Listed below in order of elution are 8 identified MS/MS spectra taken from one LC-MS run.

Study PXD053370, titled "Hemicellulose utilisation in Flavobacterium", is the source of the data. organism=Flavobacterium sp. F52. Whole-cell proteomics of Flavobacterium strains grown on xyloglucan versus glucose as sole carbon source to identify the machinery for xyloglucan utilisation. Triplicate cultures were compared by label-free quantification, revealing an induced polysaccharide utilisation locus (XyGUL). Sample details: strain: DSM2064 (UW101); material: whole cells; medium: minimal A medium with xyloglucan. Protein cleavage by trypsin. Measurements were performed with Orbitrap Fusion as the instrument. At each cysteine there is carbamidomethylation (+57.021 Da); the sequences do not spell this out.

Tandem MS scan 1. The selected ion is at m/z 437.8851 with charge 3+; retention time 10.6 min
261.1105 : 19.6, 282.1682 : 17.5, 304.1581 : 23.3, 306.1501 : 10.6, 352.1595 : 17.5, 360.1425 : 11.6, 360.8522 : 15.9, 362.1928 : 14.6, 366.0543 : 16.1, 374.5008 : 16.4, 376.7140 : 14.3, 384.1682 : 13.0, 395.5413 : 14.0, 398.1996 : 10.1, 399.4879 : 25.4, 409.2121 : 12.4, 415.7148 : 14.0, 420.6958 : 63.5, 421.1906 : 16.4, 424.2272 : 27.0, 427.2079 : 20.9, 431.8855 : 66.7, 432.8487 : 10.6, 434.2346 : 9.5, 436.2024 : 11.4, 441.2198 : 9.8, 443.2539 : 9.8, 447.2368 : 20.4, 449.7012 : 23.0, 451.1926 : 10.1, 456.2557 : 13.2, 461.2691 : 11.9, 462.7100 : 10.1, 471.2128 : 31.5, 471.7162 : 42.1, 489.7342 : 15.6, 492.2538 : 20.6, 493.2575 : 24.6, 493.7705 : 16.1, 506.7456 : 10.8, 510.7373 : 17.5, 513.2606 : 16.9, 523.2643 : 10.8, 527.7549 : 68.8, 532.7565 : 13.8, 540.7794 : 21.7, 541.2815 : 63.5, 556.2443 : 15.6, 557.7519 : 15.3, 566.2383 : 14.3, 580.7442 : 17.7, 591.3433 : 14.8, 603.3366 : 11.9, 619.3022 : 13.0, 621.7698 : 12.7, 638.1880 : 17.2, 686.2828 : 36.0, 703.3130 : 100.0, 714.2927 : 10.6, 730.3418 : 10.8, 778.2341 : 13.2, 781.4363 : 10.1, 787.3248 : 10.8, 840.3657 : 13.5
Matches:
- EKITHFDHER (prob. 0.99)
Monoisotopic mass: 1310.6367 Da; Precursor error: -2.5 ppm; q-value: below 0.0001; Residues whose order the peaks leave open: E1-K2, E9-R10
Peak annotations:
y2	304.1581
y5++	352.1595
b7-H2O++	427.2079
p-H2O+++	431.8855
y3	441.2198
y7++	471.2128
y8++	527.7549
y4	556.2443
y5-NH3	686.2828
y5	703.3130
y6	840.3657

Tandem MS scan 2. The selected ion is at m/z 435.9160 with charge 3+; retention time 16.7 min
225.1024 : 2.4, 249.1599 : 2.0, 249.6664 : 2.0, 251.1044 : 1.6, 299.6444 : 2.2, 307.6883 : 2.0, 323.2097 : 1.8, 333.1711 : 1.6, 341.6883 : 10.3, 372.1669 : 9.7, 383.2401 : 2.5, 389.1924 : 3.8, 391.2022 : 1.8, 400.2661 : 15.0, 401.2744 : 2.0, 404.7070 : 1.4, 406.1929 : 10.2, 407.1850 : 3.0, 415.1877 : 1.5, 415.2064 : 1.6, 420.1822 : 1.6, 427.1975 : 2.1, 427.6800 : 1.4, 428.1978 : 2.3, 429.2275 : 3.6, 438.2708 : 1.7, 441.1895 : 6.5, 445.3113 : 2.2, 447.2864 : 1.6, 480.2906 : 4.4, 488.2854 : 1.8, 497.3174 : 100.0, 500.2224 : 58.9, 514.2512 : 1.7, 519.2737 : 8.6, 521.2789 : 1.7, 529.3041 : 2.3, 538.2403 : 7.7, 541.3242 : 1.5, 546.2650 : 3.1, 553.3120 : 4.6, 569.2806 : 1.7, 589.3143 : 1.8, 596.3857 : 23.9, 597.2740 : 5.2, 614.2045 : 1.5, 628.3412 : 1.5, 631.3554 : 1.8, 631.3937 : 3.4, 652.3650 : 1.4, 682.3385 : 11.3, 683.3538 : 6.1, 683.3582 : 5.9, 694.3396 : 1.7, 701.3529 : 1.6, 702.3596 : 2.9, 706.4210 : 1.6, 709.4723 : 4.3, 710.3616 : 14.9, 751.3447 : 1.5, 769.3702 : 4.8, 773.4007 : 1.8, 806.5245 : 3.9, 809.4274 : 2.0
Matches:
- SHFQPIVPPKR (prob. 0.99)
Monoisotopic mass: 1304.7353 Da; Precursor error: -7.0 ppm; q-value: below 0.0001; Residues whose order the peaks leave open: S1-H2, P9-R11
Peak annotations:
b2	225.1024
y4++	249.1599
b3	372.1669
y3-NH3	383.2401
y3	400.2661
internal QPIV	438.2708
y4-NH3	480.2906
y4	497.3174
b4	500.2224
y9++	541.3242
a5	569.2806
y5	596.3857
b5	597.2740
y6	709.4723
b6	710.3616
y7	806.5245
b7	809.4274

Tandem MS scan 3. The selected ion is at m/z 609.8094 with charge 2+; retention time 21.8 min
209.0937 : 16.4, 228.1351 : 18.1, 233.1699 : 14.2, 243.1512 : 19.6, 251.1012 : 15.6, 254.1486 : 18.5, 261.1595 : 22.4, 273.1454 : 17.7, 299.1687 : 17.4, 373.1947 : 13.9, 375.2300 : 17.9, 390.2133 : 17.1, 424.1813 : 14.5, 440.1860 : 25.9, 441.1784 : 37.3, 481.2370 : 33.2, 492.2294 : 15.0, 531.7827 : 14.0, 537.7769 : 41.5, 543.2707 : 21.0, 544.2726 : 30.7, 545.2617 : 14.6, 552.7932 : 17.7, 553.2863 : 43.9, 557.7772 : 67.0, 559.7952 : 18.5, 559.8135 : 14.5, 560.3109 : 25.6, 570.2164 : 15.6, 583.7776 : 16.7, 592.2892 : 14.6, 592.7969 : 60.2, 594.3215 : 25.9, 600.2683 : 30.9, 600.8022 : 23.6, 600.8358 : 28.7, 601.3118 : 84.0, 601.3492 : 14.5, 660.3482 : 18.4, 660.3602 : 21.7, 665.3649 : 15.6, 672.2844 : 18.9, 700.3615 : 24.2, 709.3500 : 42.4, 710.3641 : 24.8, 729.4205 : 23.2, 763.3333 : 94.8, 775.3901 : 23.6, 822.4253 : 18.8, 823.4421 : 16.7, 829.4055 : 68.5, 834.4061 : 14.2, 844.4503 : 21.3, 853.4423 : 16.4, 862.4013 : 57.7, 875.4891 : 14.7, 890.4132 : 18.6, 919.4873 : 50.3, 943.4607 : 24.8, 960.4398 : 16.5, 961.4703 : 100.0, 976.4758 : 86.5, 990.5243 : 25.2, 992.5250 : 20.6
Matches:
- NKFEYYNIK (prob. 0.90)
Monoisotopic mass: 1217.6081 Da; Precursor error: -3.1 ppm; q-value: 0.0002; From protein: Tetratricopeptide repeat protein (NU08_2807, A0A444VXD7); Protein positions: 140-148; Residues whose order the peaks leave open: Y5-K9
Peak annotations:
b3	390.2133
y8-NH3++	544.2726
y8++	552.7932
p-H2O++	600.8022
y5	700.3615
y6	829.4055
y7	976.4758

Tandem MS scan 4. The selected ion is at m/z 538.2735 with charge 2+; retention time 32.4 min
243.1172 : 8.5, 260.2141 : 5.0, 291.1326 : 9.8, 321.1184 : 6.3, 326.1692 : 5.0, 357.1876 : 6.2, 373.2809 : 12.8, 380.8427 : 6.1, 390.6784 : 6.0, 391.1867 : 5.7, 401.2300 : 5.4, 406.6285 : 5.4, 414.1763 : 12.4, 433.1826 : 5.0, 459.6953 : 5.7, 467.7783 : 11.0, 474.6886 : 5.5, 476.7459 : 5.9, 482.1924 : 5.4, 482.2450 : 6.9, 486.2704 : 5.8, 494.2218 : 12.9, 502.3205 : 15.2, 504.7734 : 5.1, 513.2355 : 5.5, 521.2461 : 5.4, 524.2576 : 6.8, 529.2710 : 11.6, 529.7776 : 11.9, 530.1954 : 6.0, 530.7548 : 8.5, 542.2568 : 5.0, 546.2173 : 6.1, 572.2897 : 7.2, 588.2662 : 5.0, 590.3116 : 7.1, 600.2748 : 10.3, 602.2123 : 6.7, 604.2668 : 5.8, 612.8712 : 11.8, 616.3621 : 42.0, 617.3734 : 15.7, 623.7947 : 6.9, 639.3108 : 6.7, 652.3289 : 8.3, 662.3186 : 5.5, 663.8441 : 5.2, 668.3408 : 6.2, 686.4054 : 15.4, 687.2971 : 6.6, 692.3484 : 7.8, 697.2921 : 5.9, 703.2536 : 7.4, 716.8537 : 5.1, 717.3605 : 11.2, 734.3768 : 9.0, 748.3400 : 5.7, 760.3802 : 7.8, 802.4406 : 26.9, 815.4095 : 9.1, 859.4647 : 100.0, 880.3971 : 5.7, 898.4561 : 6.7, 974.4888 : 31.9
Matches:
- TDGWNEILK (prob. 0.99)
Monoisotopic mass: 1074.5346 Da; Precursor error: -2.0 ppm; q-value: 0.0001; Residues whose order the peaks leave open: I7-K9
Peak annotations:
y3	373.2809
y4	502.3205
p-H2O++	529.2710
p-H2O++ M+1	529.7776
y5	616.3621
y6	802.4406
y7	859.4647
y8	974.4888

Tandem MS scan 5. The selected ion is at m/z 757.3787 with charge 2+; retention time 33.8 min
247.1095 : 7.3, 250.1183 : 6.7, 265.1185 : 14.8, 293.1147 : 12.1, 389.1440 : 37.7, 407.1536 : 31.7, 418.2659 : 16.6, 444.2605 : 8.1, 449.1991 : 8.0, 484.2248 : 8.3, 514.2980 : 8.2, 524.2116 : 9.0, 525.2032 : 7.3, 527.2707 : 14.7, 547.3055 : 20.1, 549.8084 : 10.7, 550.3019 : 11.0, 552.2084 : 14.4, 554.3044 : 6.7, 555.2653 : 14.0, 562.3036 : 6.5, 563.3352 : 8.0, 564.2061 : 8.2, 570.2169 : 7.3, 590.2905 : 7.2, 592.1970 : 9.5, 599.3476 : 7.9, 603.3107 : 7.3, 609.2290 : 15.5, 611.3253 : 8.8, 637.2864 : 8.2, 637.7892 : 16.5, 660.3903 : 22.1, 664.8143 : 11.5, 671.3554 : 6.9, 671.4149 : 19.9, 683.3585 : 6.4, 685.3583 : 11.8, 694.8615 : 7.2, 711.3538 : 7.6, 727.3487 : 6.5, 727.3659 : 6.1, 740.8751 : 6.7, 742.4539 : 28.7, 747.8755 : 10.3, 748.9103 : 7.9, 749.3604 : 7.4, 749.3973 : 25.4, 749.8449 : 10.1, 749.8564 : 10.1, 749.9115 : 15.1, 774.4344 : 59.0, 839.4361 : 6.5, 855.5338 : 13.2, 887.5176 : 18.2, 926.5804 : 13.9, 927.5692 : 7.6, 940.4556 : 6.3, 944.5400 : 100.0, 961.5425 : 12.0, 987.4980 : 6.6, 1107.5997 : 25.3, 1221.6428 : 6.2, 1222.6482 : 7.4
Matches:
- EYNYGLNLETVAK (prob. 0.99)
Monoisotopic mass: 1512.7460 Da; Precursor error: -2.1 ppm; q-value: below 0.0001; Residues whose order the peaks leave open: E1-Y2, T10-K13
Peak annotations:
a2	265.1185
b2	293.1147
b3-H2O	389.1440
b3	407.1536
y4	418.2659
y8++	444.2605
y5	547.3055
b4-H2O	552.2084
y10++	554.3044
b4	570.2169
b5-H2O	609.2290
y11++	611.3253
y6	660.3903
y7	774.4344
y8	887.5176
y9	944.5400
y10	1107.5997
y11	1221.6428
y11 M+1	1222.6482

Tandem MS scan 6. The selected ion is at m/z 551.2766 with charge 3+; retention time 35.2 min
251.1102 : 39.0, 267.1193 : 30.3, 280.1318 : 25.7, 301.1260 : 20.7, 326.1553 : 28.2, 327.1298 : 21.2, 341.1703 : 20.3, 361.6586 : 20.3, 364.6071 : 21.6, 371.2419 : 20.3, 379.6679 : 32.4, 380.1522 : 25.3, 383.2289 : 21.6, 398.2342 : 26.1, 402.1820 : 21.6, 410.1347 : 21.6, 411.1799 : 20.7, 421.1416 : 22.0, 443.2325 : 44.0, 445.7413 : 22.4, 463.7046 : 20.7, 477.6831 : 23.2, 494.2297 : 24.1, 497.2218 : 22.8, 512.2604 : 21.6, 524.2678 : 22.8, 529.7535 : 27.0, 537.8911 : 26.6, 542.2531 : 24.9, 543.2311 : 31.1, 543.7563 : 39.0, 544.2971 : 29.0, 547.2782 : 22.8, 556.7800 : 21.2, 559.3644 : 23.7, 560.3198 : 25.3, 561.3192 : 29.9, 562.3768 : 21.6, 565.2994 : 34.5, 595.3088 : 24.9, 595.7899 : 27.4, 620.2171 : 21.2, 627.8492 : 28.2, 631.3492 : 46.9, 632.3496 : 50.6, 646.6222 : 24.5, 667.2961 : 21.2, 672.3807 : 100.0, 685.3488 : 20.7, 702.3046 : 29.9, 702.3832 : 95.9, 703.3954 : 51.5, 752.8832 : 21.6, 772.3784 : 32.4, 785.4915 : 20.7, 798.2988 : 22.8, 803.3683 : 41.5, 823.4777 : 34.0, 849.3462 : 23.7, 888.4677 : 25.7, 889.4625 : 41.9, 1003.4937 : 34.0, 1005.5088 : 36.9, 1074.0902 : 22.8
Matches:
- M(ox)FDLNETINWKPK (prob. 0.90)
Monoisotopic mass: 1650.8076 Da; Precursor error: +0.2 ppm; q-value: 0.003; Residues whose order the peaks leave open: F2-D3, N5-I8, N9-K13
Peak annotations:
a2	267.1193
b3	410.1347
y9-NH3++	556.7800
y9++	565.2994
y5	672.3807
b6-CH4SO	702.3046
y12++	752.8832
b7-H2O	849.3462

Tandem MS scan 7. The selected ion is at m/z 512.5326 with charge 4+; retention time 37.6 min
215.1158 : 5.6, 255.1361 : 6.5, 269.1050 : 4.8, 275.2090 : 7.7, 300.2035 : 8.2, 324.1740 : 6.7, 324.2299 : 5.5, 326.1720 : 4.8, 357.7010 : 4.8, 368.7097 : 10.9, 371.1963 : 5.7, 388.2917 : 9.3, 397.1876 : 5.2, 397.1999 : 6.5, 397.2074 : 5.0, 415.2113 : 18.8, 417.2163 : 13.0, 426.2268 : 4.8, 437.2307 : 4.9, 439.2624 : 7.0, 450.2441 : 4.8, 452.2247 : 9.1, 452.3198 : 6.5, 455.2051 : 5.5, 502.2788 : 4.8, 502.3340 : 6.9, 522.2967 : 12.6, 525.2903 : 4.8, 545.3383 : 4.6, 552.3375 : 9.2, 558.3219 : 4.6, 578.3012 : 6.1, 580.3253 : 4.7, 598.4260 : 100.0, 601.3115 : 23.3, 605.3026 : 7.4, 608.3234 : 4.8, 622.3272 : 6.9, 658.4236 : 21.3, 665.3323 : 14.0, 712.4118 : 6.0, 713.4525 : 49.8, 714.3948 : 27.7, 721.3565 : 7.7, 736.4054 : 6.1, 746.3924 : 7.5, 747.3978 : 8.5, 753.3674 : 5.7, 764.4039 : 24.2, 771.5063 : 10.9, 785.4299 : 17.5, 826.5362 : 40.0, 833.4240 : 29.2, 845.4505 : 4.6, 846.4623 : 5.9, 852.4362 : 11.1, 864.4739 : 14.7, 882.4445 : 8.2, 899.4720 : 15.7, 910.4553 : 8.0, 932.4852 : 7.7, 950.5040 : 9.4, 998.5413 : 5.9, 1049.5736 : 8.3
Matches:
- VSGGLHGVGVSVVNALSVHMK (prob. 0.90)
Monoisotopic mass: 2046.1044 Da; Precursor error: -1.5 ppm; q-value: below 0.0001; From protein: DNA gyrase subunit B (gyrB_2, A0A1G5EI37); Protein positions: 115-135; Residues whose order the peaks leave open: V1-G9, V10-S11, S17-V18, H19-K21
Peak annotations:
y6++	357.7010
y3-H2O	397.1999
y3	415.2113
y8++	450.2441
internal SVHM	455.2051
b12++	525.2903
y5	601.3115
y6	714.3948
a9	736.4054
b9-H2O	746.3924
b9	764.4039
y7	785.4299
y8-NH3	882.4445
y8	899.4720
b11-H2O	932.4852
b11	950.5040
y9	998.5413
b12	1049.5736

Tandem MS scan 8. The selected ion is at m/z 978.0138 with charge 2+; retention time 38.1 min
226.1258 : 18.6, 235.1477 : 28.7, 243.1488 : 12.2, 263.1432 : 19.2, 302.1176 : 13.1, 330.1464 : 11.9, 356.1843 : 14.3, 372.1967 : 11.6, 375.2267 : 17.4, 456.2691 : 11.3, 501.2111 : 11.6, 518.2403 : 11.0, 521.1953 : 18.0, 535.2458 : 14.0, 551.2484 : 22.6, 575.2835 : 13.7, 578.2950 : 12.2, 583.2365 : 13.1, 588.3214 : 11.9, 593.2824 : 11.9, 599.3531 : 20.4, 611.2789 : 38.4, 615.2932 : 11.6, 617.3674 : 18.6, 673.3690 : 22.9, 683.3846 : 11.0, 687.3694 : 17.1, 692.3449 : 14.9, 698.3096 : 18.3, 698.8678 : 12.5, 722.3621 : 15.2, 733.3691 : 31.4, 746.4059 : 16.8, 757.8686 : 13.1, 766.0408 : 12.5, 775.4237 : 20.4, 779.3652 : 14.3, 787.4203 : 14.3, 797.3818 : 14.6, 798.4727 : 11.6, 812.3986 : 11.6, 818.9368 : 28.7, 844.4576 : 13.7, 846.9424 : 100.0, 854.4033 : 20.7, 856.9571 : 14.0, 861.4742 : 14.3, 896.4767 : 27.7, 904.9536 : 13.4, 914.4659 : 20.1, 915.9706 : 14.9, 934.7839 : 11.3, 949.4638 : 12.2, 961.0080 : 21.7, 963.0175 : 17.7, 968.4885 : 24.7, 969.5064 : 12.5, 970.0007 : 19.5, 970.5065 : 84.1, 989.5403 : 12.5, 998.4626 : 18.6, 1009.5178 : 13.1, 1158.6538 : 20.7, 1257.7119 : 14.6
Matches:
- YVGSGFSVGLQGSVNKIDK (prob. 0.99)
Monoisotopic mass: 1954.0160 Da; Precursor error: -1.5 ppm; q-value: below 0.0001; Residues whose order the peaks leave open: G3-G5, L10-V14, N15-K16, I17-D18
Peak annotations:
a2	235.1477
b2	263.1432
y3	375.2267
b6-H2O	593.2824
y5-H2O	599.3531
b6	611.2789
y5	617.3674
b7	698.3096
y14++	746.4059
b8-H2O	779.3652
b8	797.3818
y17++	846.9424
b9	854.4033
y18++	896.4767
b18++	904.9536
b10-H2O	949.4638
p-NH3++	969.5064
p-NH3++ M+1	970.0007
y11	1158.6538
y12	1257.7119